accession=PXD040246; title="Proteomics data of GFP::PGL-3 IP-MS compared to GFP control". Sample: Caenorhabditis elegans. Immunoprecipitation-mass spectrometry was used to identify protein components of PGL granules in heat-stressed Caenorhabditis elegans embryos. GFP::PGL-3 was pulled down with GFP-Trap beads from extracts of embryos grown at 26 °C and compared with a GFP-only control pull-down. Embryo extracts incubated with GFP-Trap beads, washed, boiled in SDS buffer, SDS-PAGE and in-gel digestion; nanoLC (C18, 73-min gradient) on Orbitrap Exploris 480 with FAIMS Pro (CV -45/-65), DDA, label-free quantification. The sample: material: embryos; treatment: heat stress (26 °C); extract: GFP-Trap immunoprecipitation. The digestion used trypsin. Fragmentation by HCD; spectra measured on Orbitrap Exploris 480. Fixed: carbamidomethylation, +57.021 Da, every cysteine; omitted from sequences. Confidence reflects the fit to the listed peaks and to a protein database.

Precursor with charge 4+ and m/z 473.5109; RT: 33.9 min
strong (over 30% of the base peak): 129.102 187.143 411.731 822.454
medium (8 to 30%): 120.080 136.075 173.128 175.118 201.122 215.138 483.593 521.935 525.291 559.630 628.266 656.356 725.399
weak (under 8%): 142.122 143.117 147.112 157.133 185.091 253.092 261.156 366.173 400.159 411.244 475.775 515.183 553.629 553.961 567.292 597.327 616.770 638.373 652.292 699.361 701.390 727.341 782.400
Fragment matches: 175.118 y1; 411.244 y3; 525.291 y4; 638.373 y5; 725.399 y6; 822.454 y7; 411.731 y7 2+; 475.775 y8 2+; 656.356 y11 2+; 483.593 y12 3+; 782.400 y13 2+; 521.935 y13 3+; 559.630 y14 3+; 597.327 y15 3+; 215.138 b2; 187.143 a2; 173.128 SI-CO internal; 185.091 PS internal; 201.122 SI internal; 253.092 DH internal; 366.173 IDH internal; 400.159 DHF internal; 515.183 DHFD internal; 120.080 immonium F
Putative peptide: TIIDHFDVKPSINHVR 99%
Elemental formula: C85H135N25O24; Intensity explained: 74%; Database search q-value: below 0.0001; Precursor neutral mass: 1890.014 Da